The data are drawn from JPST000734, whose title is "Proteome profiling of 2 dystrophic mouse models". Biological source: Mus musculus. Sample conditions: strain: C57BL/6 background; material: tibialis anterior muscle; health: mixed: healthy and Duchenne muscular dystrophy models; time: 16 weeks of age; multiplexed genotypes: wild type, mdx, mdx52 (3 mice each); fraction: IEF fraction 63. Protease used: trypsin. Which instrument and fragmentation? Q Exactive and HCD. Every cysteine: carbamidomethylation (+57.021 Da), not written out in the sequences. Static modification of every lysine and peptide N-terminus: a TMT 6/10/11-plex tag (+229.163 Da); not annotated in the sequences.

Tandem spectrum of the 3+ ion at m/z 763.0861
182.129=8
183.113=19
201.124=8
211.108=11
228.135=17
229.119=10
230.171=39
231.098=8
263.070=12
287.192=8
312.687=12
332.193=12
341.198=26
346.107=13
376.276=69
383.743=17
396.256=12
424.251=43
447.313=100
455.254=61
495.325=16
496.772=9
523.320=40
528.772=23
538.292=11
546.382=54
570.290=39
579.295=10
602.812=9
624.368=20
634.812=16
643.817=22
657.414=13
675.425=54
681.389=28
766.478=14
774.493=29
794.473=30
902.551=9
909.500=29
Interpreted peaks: {"183.113": "VT-H2O internal", "201.124": "VT internal", "228.135": "VQ internal", "229.119": "ID internal", "230.171": "tag ion", "231.098": "TE internal", "263.070": "DM(+15.99) internal", "287.192": "b1", "312.687": "b4++", "332.193": "b5-H2O++", "341.198": "b5++", "376.276": "y1", "396.256": "a2", "424.251": "b2", "447.313": "y2", "455.254": "b7++", "495.325": "a3", "523.320": "b3", "528.772": "b8++", "546.382": "y3", "570.290": "b9-H2O++", "579.295": "b9++", "624.368": "b4", "634.812": "b10-H2O++", "643.817": "b10++", "657.414": "y4-H2O", "675.425": "y4", "681.389": "b5", "766.478": "a6", "774.493": "y5", "794.473": "b6", "902.551": "y6", "909.500": "b7"}
Call: GHVTGIDM(+15.99)TEVQVEVAK
Probability: 0.99
Modifications: oxidation on M8; Monoisotopic mass: 2286.2295 Da; Precursor error: +3.0 ppm; Intensity explained: 92%; Cleavages seen: 16 of 16; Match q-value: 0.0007; Protein: Arsenite methyltransferase (As3mt, Q91WU5); Residues: 97-113; Protein's organism: Mus musculus